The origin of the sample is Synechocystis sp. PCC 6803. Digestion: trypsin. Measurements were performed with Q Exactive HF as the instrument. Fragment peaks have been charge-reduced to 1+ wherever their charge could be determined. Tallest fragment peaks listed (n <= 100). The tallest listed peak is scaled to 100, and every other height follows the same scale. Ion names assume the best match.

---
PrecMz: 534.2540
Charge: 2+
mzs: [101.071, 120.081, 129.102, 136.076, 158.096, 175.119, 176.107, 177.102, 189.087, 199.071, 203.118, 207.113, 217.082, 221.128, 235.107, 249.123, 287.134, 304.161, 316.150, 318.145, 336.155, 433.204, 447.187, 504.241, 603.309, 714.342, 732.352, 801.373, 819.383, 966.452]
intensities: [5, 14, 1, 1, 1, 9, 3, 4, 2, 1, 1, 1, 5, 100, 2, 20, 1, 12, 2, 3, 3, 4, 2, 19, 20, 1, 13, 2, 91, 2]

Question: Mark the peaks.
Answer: y1 = 175.119, y2 = 304.161, y3 = 433.204, y4 = 504.241, y5 = 603.309, y6 = 732.352, y7 = 819.383, y8 = 966.452, b2 = 249.123, b3 = 336.155, y2-NH3 = 287.134, y6-H2O = 714.342, y7-H2O = 801.373, b3-H2O = 318.145, b4-H2O = 447.187, a2 = 221.128, SE-CO internal = 189.087, SE-H2O internal = 199.071, FS-CO internal = 207.113, SE internal = 217.082, FS internal = 235.107, SEV internal = 316.150, immonium F = 120.081

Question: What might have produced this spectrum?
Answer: TFSEVAEER (0.99)

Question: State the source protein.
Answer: Small ribosomal subunit protein uS5 (rpsE, P73304), residues 156 to 164.

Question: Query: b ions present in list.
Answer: b2 and b3.